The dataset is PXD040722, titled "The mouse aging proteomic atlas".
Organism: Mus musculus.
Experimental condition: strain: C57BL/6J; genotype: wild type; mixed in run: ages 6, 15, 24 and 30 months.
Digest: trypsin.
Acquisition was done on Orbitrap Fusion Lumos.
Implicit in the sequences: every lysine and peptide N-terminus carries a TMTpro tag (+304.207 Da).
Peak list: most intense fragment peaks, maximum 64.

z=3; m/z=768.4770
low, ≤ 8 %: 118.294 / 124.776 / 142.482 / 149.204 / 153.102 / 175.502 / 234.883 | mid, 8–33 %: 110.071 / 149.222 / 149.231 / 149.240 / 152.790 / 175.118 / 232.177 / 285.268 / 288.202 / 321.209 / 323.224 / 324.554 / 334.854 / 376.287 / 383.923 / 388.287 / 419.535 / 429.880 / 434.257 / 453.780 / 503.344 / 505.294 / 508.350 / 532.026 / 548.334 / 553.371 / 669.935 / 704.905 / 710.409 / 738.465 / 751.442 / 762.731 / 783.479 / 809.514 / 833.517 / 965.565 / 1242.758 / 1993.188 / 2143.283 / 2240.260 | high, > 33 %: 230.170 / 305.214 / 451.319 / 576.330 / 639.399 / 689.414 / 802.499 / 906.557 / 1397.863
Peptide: EAAILYKPAVSTK, 99%
Modified residues: only the fixed ones; Bonds covered: 10 of 12; Source protein: Titin (Ttn, A2ASS6); Position in protein: 33725-33737; Taxon: Mus musculus; Precursor neutral mass: 2302.409 Da; Order taken from the database: P8-A9, S11-T12
Marked peaks: 305.214 intact tag; 434.257 b1; 451.319 y1; 453.780 y6^2; 505.294 b2; 548.334 a3; 576.330 b3; 639.399 y3; 669.935 y7^2; 689.414 b4; 738.465 y4; 783.479 b9^2; 802.499 b5; 906.557 y6; 965.565 b6; 1397.863 b7